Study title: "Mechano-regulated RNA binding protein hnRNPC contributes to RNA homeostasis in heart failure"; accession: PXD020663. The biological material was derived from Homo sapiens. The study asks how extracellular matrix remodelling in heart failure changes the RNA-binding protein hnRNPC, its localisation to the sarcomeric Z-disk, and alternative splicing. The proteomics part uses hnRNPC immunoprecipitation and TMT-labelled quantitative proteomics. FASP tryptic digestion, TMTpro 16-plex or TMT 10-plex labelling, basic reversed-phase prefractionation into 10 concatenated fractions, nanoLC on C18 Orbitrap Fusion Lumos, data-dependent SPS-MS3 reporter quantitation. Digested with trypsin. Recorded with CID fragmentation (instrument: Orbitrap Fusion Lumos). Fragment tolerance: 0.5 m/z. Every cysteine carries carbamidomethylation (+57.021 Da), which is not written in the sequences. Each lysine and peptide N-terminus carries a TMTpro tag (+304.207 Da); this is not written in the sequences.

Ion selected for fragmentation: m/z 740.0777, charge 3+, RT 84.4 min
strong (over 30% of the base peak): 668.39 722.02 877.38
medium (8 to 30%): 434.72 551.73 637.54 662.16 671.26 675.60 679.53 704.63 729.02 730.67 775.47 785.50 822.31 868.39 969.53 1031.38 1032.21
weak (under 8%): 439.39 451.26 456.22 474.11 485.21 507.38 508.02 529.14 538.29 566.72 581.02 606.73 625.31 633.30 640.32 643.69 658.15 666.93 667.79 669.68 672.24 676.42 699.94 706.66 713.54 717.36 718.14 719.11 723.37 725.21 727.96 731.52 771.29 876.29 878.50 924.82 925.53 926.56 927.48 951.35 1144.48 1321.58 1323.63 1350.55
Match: GVLFGVPGAFTP(+15.99)GCSK (0.35)
Peak labels: 434.72: y_5 2+, 451.26: y_1, 538.29: y_2, 551.73: b_9 2+, 625.31: b_10 2+, 662.16: y_10-H2O 2+, 671.26: y_10 2+, 675.60: b_11 2+, 868.39: y_5, 877.38: b_6, 878.50: b_6 isotope, 951.35: y_6-H2O, 969.53: y_6, 1031.38: b_8, 1350.55: b_11